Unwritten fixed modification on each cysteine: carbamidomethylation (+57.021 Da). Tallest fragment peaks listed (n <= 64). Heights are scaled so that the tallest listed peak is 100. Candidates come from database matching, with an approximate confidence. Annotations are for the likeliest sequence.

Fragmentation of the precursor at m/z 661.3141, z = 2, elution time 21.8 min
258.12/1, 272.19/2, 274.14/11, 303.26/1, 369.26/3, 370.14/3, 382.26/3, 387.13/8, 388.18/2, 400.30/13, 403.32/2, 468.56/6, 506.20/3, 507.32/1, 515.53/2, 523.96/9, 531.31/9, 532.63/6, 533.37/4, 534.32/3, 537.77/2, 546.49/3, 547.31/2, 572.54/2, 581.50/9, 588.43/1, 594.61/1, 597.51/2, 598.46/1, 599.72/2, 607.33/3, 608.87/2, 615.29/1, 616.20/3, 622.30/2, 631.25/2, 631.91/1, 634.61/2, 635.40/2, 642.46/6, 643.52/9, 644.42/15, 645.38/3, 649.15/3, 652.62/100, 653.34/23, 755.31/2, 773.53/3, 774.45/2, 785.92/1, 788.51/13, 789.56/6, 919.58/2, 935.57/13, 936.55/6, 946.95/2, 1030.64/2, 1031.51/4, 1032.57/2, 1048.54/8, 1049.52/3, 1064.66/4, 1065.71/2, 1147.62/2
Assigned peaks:
274.14  y2
403.32  y3
531.31  y4
788.51  y6
935.57  y7
468.56  y7^2
1064.66  y8
581.50  y9^2
387.13  b3
1048.54  b8
1147.62  b9
642.46  y5-H2O
523.96  y8-H2O^2
369.26  b3-H2O
370.14  b3-NH3
644.42  b5-H2O
773.53  b6-H2O
1031.51  b8-NH3
506.20  a4
652.62  parent-H2O^2
388.18  b3 13C
789.56  y6 13C
936.55  y7 13C
1032.57  b8-NH3 13C
1049.52  b8 13C
1065.71  y8 13C
Assignment: CPEFKEQEVR (prob. 99%)
Formula: C56H88N16O19S; Mass error: +0.3 ppm; Matched intensity: 68%; Backbone bonds with an ion: 8 of 9; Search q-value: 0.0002; Protein: ATP-dependent 6-phosphofructokinase (pfkA, A6QHN3); Protein's organism: Staphylococcus aureus; Precursor neutral mass: 1320.614 Da

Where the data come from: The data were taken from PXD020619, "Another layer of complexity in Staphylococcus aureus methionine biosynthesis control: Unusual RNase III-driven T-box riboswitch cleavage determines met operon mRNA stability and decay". The biological source of the sample is Staphylococcus aureus subsp. aureus str. Newman. Experimental condition: strain: Newman; material: cells; medium: chemically defined medium without methionine; treatment: methionine addition after methionine deprivation; dose: 10 mM methionine; time: 60 min after methionine addition; method: Orbitrap Elite, label-free. The protein sample was treated with trypsin for digestion. MS2 fragmentation method: CID. MS2 resolution: low (0.5 m/z tolerance).